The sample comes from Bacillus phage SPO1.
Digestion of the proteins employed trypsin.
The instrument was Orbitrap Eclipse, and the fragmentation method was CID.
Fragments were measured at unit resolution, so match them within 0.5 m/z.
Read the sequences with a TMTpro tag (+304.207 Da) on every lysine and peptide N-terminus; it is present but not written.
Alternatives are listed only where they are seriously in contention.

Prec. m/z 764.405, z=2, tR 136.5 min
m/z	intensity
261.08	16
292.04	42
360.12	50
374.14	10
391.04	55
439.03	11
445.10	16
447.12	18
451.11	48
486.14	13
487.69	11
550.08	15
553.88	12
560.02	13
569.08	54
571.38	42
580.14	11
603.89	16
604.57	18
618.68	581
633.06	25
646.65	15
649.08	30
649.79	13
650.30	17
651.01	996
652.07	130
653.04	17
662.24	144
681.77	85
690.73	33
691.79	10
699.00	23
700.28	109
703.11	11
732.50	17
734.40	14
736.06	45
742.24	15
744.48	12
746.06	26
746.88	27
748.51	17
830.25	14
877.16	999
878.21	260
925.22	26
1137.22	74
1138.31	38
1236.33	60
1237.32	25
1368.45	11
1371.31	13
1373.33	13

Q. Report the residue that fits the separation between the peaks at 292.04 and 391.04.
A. The gap comes to 99.00. The residue that fits is valine (V), residue mass 99.07.

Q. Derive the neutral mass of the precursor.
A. The expression (m/z − 1.00728) × 2 evaluates to 1526.795 Da.

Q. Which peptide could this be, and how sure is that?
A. QM(ox)ALLPYVSGE
How sure: near certain

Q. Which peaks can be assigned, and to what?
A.
y3: 292.04
y4: 391.04
y8: 877.16
b7: 1137.22
b8: 1236.33
a4: 736.06
y6 or b3: 651.01
y8 isotope: 878.21
b7 isotope: 1138.31
b8 isotope: 1237.32

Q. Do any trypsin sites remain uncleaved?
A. The peptide contains none.

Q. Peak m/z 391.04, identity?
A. At m/z 391.04: y4, corresponding to the last 4 residues (VSGE), charge 1+.